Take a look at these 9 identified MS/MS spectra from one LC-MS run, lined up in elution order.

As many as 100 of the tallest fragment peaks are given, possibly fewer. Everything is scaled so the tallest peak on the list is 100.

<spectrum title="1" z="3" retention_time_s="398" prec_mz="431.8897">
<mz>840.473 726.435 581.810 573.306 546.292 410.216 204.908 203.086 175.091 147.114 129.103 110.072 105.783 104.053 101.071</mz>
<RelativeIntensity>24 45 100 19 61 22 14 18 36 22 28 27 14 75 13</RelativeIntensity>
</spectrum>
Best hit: MAGGHNPRPTQK - 0.90
PTMs: none
Monoisotopic mass: 1292.6408 Da
Error: +5.0 ppm
Bonds covered: 5 of 11
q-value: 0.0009
Neutral mass: 1292.647 Da
Residues the ladder does not order: G3-H5, P7-Q11
Ions assigned: y_1 (147.114), y_6 (726.435), y_7 (840.473), y_10++ (546.292), y_11++ (581.810), b_2 (203.086), y_1-H2O (129.103), a_2 (175.091), imm(Q) (101.071), imm(M) (104.053), imm(H) (110.072)

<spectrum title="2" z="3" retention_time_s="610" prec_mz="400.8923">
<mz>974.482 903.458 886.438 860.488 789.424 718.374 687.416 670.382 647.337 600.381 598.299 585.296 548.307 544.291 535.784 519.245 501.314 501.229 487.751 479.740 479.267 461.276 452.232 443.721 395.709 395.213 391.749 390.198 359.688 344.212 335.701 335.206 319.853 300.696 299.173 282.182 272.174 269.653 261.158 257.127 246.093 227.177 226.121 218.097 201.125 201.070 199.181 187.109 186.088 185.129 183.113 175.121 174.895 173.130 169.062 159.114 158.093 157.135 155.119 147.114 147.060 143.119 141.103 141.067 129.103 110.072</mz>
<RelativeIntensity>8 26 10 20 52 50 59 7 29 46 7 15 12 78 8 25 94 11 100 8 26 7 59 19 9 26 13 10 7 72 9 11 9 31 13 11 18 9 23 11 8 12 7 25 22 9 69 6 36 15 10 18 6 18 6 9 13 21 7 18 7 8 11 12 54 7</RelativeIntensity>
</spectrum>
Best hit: ILANAAKEEGGK - 0.99
PTMs: none
Monoisotopic mass: 1199.6510 Da
Error: +3.4 ppm
Bonds covered: 10 of 11
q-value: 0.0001
Neutral mass: 1199.655 Da
Residues the ladder does not order: none
Ions assigned: y_1 (147.114), y_3 (261.158), y_4 (390.198), y_5 (519.245), y_6 (647.337), y_7 (718.374), y_7++ (359.688), y_8 (789.424), y_8++ (395.213), y_9 (903.458), y_9++ (452.232), y_10 (974.482), y_10++ (487.751), y_11++ (544.291), b_2 (227.177), y_1-H2O (129.103), y_2-NH3 (187.109), y_5-H2O (501.229), y_9-NH3 (886.438), y_9-NH3++ (443.721), y_11-NH3++ (535.784), a_2 (199.181), LA-CO internal (157.135), AN-CO internal (158.093), LA internal (185.129), AN internal (186.088), ANA internal (257.127), LAN internal (299.173)

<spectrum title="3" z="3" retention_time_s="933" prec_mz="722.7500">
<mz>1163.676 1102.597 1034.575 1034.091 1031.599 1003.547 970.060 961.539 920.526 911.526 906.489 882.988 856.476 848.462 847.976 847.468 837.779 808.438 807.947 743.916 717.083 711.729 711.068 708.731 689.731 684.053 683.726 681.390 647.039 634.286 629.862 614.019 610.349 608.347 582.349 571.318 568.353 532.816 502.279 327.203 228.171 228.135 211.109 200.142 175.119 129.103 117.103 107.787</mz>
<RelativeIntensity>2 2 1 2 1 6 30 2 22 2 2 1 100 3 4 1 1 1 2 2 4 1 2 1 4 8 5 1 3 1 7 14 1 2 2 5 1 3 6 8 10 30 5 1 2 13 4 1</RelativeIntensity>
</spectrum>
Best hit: QVPFREVFIHGLVLDALGR - 0.90
PTMs: none
Monoisotopic mass: 2165.2109 Da
Error: +7.9 ppm
Bonds covered: 5 of 18
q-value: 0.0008
Neutral mass: 2165.228 Da
Residues the ladder does not order: Q1-V2, P3-F4, R5-V7, I9-G18
Ions assigned: y_1 (175.119), y_11 (1163.676), y_11++ (582.349), y_15++ (847.976), y_17++ (970.060), y_17+++ (647.039), b_2 (228.135), b_7 (856.476), b_8 (1003.547), b_8++ (502.279), y_17-NH3++ (961.539), b_2-NH3 (211.109), b_5-H2O (610.349), a_2 (200.142)

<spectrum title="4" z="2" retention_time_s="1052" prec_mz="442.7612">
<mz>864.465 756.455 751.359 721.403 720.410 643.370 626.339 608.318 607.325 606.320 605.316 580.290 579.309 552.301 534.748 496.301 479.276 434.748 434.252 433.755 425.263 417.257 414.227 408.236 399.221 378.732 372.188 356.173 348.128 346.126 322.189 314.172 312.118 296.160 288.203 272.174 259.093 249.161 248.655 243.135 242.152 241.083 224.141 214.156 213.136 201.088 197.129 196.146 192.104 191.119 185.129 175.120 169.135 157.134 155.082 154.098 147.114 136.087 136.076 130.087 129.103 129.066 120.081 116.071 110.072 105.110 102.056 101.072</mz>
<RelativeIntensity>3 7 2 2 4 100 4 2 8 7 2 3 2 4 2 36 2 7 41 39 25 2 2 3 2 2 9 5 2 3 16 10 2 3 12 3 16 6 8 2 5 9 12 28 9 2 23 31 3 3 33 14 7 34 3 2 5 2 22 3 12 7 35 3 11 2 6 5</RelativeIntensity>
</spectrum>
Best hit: QIFAHIR - 0.99
PTMs: none
Monoisotopic mass: 883.5028 Da
Error: +5.7 ppm
Bonds covered: 6 of 6
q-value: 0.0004
Neutral mass: 883.508 Da
Residues the ladder does not order: none
Ions assigned: y_1 (175.120), y_2 (288.203), y_3 (425.263), y_4 (496.301), y_4++ (248.655), y_5 (643.370), y_5++ (322.189), y_6 (756.455), y_6++ (378.732), b_2 (242.152), y_3-NH3 (408.236), y_4-NH3 (479.276), y_5-NH3 (626.339), b_2-H2O (224.141), b_5-H2O (579.309), b_5-NH3 (580.290), a_1 (101.072), a_2 (214.156), prec-H2O++ (433.755), prec-NH3++ (434.252), FAH internal (356.173), imm(H) (110.072), imm(F) (120.081)

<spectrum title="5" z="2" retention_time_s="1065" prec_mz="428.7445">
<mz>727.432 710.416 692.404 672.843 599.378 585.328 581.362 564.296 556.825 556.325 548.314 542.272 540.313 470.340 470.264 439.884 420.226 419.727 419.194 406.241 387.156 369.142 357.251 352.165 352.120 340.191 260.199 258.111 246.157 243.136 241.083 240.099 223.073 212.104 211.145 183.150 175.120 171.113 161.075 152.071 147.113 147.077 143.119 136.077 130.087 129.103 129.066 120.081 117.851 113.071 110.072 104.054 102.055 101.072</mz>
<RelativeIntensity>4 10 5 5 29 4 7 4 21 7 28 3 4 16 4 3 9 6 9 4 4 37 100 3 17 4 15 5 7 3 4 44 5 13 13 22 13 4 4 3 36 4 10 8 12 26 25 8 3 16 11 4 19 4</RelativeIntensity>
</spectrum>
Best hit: EQELPIK - 0.99
PTMs: none
Monoisotopic mass: 855.4702 Da
Error: +5.0 ppm
Bonds covered: 6 of 6
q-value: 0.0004
Neutral mass: 855.474 Da
Residues the ladder does not order: none
Ions assigned: y_1 (147.113), y_2 (260.199), y_3 (357.251), y_4 (470.340), y_5 (599.378), y_6 (727.432), b_2 (258.111), b_3 (387.156), y_1-H2O (129.103), y_1-NH3 (130.087), y_5-H2O (581.362), y_6-NH3 (710.416), b_2-H2O (240.099), b_2-NH3 (241.083), b_3-H2O (369.142), a_1 (102.055), prec-NH3++ (420.226), LP-CO internal (183.150), LP internal (211.145), EL internal (243.136), ELP internal (340.191), imm(Q) (101.072)

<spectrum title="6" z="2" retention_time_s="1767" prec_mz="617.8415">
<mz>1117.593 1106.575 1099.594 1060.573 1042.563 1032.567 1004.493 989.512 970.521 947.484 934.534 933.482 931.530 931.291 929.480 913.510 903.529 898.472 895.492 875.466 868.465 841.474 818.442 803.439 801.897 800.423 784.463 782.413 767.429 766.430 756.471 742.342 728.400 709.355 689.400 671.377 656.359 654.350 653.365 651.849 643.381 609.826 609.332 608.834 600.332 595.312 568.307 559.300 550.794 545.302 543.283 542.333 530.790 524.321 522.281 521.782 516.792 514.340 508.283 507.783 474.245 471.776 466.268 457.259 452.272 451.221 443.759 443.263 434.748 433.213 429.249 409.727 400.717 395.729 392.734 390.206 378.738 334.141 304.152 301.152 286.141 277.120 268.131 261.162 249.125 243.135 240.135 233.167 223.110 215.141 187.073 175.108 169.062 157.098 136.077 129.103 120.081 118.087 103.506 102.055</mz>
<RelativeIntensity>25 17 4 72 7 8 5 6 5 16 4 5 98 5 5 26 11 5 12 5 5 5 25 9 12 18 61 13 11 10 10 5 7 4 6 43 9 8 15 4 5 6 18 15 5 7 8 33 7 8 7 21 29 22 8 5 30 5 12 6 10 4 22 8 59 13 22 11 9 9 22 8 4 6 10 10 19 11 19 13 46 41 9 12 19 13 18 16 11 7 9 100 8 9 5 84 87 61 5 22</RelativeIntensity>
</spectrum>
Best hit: KGDKIELFEGV - 0.99
PTMs: none
Monoisotopic mass: 1233.6605 Da
Error: +6.4 ppm
Bonds covered: 9 of 10
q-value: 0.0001
Neutral mass: 1233.668 Da
Residues the ladder does not order: G2-D3
Ions assigned: y_1 (118.087), y_2 (175.108), y_3 (304.152), y_4 (451.221), y_8 (934.534), y_10 (1106.575), b_3 (301.152), b_4 (429.249), b_5 (542.333), b_6 (671.377), b_7 (784.463), b_7++ (392.734), b_8 (931.530), b_8++ (466.268), b_9 (1060.573), b_9++ (530.790), b_10 (1117.593), b_10++ (559.300), y_2-H2O (157.098), y_3-H2O (286.141), y_4-H2O (433.213), b_5-H2O (524.321), b_6-H2O (653.365), b_6-NH3 (654.350), b_7-NH3 (767.429), b_8-H2O (913.510), b_8-H2O++ (457.259), b_9-H2O (1042.563), b_9-H2O++ (521.782), b_9-NH3++ (522.281), b_10-H2O (1099.594), a_5 (514.340), a_6 (643.381), a_8 (903.529), prec-H2O++ (608.834), prec-NH3++ (609.332), EG-H2O internal (169.062), EG internal (187.073), IE-CO internal (215.141), LF-CO internal (233.167), IE internal (243.135), FE-CO internal (249.125), LF internal (261.162), FE internal (277.120), FEG internal (334.141), ELF internal (390.206), imm(E) (102.055), imm(F) (120.081)

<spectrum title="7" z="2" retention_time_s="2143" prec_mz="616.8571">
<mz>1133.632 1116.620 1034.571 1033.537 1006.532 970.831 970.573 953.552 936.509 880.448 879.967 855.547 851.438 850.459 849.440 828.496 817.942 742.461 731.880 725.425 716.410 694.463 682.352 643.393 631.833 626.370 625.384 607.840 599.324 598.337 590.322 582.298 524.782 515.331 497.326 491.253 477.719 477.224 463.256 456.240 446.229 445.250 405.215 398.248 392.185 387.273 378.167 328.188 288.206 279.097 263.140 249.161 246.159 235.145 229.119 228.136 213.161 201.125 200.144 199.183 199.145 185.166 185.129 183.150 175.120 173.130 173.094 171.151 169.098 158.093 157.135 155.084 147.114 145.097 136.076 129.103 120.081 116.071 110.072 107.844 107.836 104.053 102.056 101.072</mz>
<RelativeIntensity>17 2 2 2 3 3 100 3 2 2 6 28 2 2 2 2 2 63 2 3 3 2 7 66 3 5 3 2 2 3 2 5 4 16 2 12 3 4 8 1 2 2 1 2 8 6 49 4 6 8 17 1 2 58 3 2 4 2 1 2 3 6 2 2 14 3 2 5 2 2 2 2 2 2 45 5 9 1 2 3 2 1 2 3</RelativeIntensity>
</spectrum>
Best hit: VYDLVQQVLR - 0.99
PTMs: none
Monoisotopic mass: 1231.6925 Da
Error: +5.8 ppm
Bonds covered: 9 of 9
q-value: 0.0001
Neutral mass: 1231.700 Da
Residues the ladder does not order: none
Ions assigned: y_1 (175.120), y_2 (288.206), y_3 (387.273), y_4 (515.331), y_5 (643.393), y_6 (742.461), y_7 (855.547), y_8 (970.573), y_9 (1133.632), b_2 (263.140), b_3 (378.167), b_4 (491.253), b_5 (590.322), y_1-NH3 (158.093), y_4-H2O (497.326), y_5-NH3 (626.370), y_8-NH3 (953.552), y_9-NH3 (1116.620), a_2 (235.145), a_4 (463.256), LV-CO internal (185.166), DL-CO internal (201.125), LV internal (213.161), VQ internal (228.136), DL internal (229.119), YD internal (279.097), DLV internal (328.188), YDL internal (392.185), imm(Q) (101.072), imm(Y) (136.076)

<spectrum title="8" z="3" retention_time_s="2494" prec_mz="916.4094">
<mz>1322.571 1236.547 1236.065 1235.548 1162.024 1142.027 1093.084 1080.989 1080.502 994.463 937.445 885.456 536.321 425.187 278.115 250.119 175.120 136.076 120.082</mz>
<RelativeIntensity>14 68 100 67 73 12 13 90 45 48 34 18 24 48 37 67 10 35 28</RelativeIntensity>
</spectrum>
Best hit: NYFYGDNPTEFRDAGDSFDIFTR - 0.90
PTMs: none
Monoisotopic mass: 2746.1936 Da
Error: +4.7 ppm
Bonds covered: 9 of 22
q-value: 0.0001
Neutral mass: 2746.206 Da
Residues the ladder does not order: N1-Y2, G5-D6, P8-D16, S17-D19, I20-F21
Ions assigned: y_1 (175.120), y_4 (536.321), y_7 (885.456), y_16++ (937.445), y_17++ (994.463), y_19++ (1080.502), y_20++ (1162.024), y_21++ (1235.548), b_2 (278.115), b_3 (425.187), b_21++ (1236.547), a_2 (250.119), imm(F) (120.082), imm(Y) (136.076)

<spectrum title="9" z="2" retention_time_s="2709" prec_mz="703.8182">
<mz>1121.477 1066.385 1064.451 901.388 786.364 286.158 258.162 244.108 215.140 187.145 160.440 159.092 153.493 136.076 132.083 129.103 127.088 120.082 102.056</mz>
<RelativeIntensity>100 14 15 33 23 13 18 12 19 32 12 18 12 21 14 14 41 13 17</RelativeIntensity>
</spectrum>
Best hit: VWGYDFFGEMR - 0.90
PTMs: none
Monoisotopic mass: 1405.6125 Da
Error: +6.6 ppm
Bonds covered: 4 of 10
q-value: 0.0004
Neutral mass: 1405.622 Da
Residues the ladder does not order: V1-W2, F6-R11
Ions assigned: y_6 (786.364), y_7 (901.388), y_8 (1064.451), y_9 (1121.477), b_2 (286.158), a_2 (258.162), WG internal (244.108), imm(E) (102.056), imm(F) (120.082), imm(Y) (136.076), imm(W) (159.092)

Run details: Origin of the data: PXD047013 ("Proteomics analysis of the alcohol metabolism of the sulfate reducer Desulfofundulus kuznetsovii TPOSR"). Sample from Desulfofundulus sp. TPOSR. Conditions of this sample: strain: TPOSR (DSM 110707); genome: GCF_011393055.1; material: cells; treatment: lactate (20 mM) as electron donor; time: mid-exponential phase. Digest: trypsin. Run on Orbitrap Exploris 480, fragmented with HCD.